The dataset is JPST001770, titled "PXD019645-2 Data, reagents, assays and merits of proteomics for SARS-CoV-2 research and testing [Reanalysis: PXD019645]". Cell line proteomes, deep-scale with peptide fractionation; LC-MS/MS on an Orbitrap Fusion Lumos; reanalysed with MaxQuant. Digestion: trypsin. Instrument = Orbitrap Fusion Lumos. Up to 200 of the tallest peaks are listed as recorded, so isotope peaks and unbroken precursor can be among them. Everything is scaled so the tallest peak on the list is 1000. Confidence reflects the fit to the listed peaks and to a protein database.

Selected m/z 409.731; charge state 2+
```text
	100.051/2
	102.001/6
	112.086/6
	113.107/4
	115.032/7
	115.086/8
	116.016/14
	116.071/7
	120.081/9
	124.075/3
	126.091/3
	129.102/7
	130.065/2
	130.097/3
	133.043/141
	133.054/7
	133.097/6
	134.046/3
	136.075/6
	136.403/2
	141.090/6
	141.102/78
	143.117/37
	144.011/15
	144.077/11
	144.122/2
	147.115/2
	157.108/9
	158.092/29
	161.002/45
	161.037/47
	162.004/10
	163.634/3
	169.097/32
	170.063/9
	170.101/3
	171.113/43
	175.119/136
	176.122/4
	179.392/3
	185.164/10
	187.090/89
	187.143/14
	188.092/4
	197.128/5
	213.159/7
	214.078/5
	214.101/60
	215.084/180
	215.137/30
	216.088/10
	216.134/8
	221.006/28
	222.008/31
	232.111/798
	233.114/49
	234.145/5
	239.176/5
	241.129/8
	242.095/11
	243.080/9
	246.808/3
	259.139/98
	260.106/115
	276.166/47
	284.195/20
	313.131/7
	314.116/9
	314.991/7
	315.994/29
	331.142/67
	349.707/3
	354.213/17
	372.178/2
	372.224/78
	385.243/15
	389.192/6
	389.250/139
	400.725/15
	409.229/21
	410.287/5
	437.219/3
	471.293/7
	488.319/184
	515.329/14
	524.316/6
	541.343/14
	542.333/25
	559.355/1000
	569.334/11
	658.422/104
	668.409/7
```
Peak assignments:
ion	m/z
imm R-NH3	112.086
a1	133.043
a1 isotope	134.046
int(VA-CO)	143.117
int(VA-CO) isotope	144.122
y1-H2O	157.108
y1-NH3	158.092
int(VA)	171.113
y1	175.119
y1 isotope	176.122
int(VL-CO)	185.164
int(LT-CO)	187.143
int(LT-H2O)	197.128
int(VL)	213.159
int(LT)	215.137
a2	232.111
a2 isotope	233.114
b2-H2O	242.095
y2-NH3	259.139
b2	260.106
y2	276.166
int(AVL)	284.195
b3-H2O	313.131
b3	331.142
y3-NH3	372.224
int(AVLT)	385.243
y3	389.250
precursor-H2O++	400.725
y4-NH3	471.293
y4	488.319
y5-H2O	541.343
y5-NH3	542.333
y5	559.355
y6	658.422
Sequences that fit:
#1 C(cam)VAVLTR, probability 0.99
Molecular formula: C34H63N11O10S; Calculated monoisotopic mass: 817.4480 Da; Precursor neutral mass: 817.447 Da